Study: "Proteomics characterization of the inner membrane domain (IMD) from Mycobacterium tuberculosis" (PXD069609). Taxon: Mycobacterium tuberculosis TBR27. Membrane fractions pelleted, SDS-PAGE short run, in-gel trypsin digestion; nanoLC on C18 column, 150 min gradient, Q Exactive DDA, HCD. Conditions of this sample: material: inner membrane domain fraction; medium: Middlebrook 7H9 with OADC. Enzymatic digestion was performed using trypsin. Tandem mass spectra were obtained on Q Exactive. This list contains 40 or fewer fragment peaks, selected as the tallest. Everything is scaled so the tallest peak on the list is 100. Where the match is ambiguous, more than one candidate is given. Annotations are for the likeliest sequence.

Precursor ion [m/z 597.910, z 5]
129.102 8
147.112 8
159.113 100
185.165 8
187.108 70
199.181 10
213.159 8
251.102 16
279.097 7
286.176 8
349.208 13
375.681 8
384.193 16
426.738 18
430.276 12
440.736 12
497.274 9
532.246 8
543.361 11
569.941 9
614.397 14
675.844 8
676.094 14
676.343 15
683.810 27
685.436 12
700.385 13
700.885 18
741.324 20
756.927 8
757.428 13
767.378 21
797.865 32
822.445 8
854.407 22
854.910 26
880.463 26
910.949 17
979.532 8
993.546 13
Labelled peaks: 147.11 -> y1, 349.21 -> y3, 683.81 -> y11 2+, 741.32 -> y12 2+, 797.87 -> y13 2+, 532.25 -> y13 3+, 854.41 -> y14 2+, 569.94 -> y14 3+, 910.95 -> y15 2+, 187.11 -> b2, 286.18 -> b3, 129.10 -> y1-H2O, 159.11 -> a2, 854.91 -> y14 2+ isotope
Proposed peptide: SVVPVRDQNGLLILDHDEHMRPDTTK (confidence 0.90)
PTMs: none
Formula: C127H209N39O42S
Organism: Mycobacterium tuberculosis
Order taken from the database: S1-V2, P4-L11, H16-D23